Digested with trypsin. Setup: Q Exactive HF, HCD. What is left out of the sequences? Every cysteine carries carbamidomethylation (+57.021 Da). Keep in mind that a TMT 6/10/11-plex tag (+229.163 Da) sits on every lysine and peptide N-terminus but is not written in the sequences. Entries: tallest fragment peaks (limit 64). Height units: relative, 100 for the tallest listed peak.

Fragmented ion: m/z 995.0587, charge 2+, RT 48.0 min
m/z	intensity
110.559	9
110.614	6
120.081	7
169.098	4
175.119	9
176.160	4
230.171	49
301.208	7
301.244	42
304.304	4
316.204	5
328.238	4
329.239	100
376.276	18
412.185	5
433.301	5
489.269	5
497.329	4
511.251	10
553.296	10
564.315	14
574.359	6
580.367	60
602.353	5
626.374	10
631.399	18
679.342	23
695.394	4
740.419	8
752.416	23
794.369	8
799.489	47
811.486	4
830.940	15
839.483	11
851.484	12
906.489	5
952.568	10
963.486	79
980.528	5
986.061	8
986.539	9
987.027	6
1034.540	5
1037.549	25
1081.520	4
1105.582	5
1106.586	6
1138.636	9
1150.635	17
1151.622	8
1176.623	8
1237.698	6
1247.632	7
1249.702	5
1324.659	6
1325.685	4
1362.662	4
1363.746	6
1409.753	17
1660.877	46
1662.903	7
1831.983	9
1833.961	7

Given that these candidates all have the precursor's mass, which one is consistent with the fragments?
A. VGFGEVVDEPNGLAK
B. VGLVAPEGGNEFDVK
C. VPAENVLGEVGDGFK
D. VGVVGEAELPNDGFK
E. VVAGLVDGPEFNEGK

Option C, VPAENVLGEVGDGFK. Compare the matched b and y ions: 4 for A, 7 for B, 21 for C, 8 for D and 6 for E.

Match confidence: 99%
Assignments:
376.276  y1
580.367  y3
695.394  y4
752.416  y5
851.484  y6
980.528  y7
1037.549  y8
1150.635  y9
1249.702  y10
1363.746  y11
1660.877  y14
830.940  y14++
329.239  b1
497.329  b3
626.374  b4
740.419  b5
839.483  b6
952.568  b7
1138.636  b9
1237.698  b10
1409.753  b12
301.244  a1
811.486  a6
986.061  p-H2O++
986.539  p-NH3++
169.098  internal PA
412.185  internal PAEN
511.251  internal PAENV
120.081  imm(F)
230.171  intact tag